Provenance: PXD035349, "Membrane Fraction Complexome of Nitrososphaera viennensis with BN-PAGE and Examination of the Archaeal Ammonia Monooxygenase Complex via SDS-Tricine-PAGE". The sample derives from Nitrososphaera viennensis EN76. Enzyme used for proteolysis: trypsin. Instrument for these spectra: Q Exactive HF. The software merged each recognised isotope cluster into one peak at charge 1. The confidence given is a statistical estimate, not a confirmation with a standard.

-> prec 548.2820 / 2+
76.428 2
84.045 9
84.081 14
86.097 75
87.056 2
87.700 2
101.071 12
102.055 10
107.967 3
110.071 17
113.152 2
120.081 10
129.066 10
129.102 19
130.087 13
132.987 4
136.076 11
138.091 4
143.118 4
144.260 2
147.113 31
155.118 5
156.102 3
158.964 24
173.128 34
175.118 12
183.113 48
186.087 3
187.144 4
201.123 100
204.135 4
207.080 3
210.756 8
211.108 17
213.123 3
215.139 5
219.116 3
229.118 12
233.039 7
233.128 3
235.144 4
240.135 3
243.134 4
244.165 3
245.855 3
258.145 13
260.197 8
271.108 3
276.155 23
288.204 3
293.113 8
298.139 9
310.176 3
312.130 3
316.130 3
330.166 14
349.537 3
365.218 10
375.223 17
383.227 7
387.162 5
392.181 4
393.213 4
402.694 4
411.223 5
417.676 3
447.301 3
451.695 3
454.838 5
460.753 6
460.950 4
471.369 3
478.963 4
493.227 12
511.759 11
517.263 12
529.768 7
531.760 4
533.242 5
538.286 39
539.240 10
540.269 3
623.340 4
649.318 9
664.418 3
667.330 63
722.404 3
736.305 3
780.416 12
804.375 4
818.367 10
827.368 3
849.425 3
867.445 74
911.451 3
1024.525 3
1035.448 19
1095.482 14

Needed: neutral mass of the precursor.
The value is 1094.549 Da, the product of (m/z − 1.00728) and 2.

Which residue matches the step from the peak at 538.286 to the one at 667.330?
Measured gap 129.044 versus residue mass 129.043: a match to glutamate (E).

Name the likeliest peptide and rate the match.
EVSLEYVEK, probability 0.99

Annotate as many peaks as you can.
a2+	201.123
imm. L/I	86.097
y7+	867.445
y5+	667.330
y4+	538.286
y1+	147.113
y2+	276.155
y1-H2O+	129.102
b2-H2O+	211.108
y3+	375.223
int(SLE)	330.166
imm. K-NH3	84.081
y1-NH3+	130.087
y2-H2O+	258.145
int(SLEY)	493.227
y6+	780.416
b2+	229.118
imm. Y	136.076
a1+	102.055
imm. E-H2O	84.045
b3-H2O+	298.139
y5-H2O+	649.318
int(EY)	293.113
int(LE-CO)	215.139
b4-H2O+	411.223
int(EYV)	392.181
int(LE)	243.134
b5-H2O+	540.269

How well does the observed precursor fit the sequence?
The mass error is -0.1 ppm, as the calculated m/z is 548.2821.

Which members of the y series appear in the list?
y1, y2, y3, y4, y5, y6 and y7.

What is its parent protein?
Putative Mg-chelatase subunit (NVIE_008220, A0A060HIB4), residues 434 to 442.

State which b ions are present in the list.
b2.